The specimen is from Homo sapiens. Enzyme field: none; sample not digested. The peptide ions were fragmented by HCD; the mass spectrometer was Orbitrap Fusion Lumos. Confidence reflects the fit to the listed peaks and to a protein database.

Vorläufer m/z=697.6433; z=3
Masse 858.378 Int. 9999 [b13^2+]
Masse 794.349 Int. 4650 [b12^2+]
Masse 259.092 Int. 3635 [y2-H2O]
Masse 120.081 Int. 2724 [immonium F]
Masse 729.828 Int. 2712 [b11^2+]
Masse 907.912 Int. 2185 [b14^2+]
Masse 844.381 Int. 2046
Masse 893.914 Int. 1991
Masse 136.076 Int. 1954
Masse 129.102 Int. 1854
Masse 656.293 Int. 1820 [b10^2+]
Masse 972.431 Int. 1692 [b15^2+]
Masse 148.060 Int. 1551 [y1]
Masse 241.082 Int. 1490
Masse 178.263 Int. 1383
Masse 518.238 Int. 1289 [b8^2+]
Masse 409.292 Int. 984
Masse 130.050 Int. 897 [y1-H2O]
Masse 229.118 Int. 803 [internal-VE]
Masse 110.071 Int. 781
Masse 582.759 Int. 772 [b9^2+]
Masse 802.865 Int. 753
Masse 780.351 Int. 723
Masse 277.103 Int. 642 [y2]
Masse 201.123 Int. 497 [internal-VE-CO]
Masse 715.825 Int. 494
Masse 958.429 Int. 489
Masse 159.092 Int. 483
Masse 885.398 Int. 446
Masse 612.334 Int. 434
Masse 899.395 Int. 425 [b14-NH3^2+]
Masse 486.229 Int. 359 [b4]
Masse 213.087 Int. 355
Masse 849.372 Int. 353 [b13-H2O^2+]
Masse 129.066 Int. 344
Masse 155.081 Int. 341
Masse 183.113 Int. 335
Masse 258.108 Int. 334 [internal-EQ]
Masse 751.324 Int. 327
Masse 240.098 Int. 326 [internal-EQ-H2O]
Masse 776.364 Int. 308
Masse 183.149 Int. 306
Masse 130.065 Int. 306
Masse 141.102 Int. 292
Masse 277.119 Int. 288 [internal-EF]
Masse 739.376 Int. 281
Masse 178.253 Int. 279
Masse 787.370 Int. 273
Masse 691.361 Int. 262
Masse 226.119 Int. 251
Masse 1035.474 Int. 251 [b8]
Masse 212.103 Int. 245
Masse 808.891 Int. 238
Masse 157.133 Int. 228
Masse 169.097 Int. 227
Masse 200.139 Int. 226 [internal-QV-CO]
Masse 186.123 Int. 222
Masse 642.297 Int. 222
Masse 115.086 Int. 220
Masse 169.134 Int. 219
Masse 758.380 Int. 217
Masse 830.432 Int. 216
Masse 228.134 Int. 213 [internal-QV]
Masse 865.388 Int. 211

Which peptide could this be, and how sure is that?
VDRDRFMDEFFEQVEE [almost certain]

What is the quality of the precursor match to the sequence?
The expected m/z is 697.6423, making the error +1.4 ppm.

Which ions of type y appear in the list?
y1 and y2.

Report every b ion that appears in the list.
b4, b8, b9, b10, b11, b12, b13, b14 and b15.

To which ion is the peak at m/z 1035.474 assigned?
m/z 1035.474: b8, the first 8 residues (VDRDRFMD), charge 1+.